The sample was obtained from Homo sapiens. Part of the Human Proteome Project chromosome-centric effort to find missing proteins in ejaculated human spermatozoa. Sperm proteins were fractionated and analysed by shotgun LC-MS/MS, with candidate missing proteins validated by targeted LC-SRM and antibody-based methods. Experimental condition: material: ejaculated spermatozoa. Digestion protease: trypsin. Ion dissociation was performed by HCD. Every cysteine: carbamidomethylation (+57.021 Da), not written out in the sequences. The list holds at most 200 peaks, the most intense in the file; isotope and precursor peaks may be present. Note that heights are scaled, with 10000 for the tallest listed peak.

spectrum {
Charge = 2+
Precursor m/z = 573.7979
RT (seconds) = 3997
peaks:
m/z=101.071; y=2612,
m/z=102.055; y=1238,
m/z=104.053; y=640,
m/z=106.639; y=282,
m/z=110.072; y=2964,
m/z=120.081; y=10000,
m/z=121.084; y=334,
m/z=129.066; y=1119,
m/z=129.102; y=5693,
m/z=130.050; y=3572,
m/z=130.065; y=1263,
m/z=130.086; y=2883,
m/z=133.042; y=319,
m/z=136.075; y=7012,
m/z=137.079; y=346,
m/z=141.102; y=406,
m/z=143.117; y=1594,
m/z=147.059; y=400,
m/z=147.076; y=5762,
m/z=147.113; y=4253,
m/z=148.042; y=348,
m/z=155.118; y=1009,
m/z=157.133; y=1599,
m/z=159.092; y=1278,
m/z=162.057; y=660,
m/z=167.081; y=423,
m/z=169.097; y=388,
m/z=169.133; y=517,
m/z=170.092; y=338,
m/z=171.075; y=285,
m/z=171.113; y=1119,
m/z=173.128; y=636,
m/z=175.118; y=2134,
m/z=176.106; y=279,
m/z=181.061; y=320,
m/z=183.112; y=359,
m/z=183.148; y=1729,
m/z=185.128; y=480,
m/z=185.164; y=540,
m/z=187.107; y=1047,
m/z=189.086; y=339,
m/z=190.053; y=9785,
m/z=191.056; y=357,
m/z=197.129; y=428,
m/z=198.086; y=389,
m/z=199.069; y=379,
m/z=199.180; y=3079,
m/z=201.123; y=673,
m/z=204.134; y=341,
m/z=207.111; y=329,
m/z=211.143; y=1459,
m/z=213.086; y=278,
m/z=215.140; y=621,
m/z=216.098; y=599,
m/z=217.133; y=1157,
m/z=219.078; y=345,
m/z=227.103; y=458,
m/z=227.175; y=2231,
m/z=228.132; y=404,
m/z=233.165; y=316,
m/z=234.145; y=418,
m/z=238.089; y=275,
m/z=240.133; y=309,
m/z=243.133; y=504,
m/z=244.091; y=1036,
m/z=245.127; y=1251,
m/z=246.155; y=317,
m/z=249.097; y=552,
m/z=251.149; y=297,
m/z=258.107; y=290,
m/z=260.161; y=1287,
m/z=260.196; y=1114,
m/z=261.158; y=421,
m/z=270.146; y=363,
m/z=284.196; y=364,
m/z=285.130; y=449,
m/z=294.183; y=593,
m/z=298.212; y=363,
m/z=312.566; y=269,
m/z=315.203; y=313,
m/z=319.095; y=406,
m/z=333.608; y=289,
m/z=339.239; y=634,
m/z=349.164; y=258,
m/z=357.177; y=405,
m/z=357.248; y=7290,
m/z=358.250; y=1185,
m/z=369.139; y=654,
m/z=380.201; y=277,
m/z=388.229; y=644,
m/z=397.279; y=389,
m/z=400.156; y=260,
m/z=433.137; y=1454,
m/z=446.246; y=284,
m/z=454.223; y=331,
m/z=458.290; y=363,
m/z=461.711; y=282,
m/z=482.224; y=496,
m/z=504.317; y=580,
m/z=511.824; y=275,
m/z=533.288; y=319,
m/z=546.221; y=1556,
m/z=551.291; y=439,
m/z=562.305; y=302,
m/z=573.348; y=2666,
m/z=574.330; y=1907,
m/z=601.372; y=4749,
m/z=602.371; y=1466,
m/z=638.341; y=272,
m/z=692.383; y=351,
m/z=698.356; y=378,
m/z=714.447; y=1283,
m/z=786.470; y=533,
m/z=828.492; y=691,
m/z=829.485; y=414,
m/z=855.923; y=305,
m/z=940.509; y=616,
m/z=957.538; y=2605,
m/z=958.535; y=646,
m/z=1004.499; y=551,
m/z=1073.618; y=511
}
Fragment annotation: 147.113 is y1 | 260.196 is y2 | 357.248 is y3 | 504.317 is y4 | 601.372 is y5 | 714.447 is y6 | 828.492 is y7 | 957.538 is y8 | 190.053 is b1 | 319.095 is b2 | 433.137 is b3 | 546.221 is b4 | 129.102 is y1-H2O | 130.086 is y1-NH3 | 339.239 is y3-H2O | 940.509 is y8-NH3 | 369.139 is b3-CH4SO | 482.224 is b4-CH4SO | 162.057 is a1 | 357.177 is internal ENL | 102.055 is imm(E) | 104.053 is imm(M) | 120.081 is imm(F) | 121.084 is imm(F) iso1 | 191.056 is b1 iso1 | 358.250 is y3 iso1 | 602.371 is y5 iso1 | 958.535 is y8 iso1
Candidate sequences:
1. (ac)-M(ox)ENLPFPLK	firm, 99%
Formula: C53H83N11O15S
Error: +1.9 ppm
Backbone bonds with an ion: 8 of 8
Precursor neutral mass: 1145.581 Da
Order taken from the database: none